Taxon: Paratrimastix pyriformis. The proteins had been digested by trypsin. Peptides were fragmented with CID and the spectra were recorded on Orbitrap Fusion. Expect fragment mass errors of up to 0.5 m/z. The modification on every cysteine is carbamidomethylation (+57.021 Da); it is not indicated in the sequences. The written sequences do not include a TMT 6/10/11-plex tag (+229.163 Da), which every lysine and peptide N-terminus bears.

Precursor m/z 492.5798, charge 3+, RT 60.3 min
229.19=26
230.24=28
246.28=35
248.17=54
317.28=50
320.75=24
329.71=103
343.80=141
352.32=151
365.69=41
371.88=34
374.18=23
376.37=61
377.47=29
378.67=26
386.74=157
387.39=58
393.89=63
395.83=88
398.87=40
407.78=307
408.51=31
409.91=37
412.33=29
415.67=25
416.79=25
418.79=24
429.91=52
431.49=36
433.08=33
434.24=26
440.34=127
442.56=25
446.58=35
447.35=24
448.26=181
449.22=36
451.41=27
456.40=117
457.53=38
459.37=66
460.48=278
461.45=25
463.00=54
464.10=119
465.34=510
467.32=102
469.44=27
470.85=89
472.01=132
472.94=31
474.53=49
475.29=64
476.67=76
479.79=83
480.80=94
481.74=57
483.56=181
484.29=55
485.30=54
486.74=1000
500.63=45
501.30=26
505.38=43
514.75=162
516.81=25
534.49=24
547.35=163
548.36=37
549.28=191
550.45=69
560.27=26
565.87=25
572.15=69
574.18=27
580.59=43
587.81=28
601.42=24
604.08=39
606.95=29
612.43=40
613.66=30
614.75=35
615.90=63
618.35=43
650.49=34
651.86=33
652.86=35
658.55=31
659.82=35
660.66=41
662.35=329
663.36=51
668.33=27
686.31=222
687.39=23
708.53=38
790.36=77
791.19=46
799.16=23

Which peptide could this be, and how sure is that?
FGDHQDVMAAR
Confidence in the match: 99%

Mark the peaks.
486.74 → p-H2O^3
465.34 → b6^2
662.35 → y6
407.78 → b5^2
686.31 → b4
549.28 → b3
448.26 → y4
547.35 → y5
514.75 → b7^2
386.74 → y7-H2O^2
343.80 → b4^2
464.10 → y8^2
456.40 → b6-H2O^2
395.83 → y7^2
790.36 → y7
663.36 → y6 13C
317.28 → y3
791.19 → y7 13C
548.36 → y5 13C
449.22 → y4 13C
687.39 → b4 13C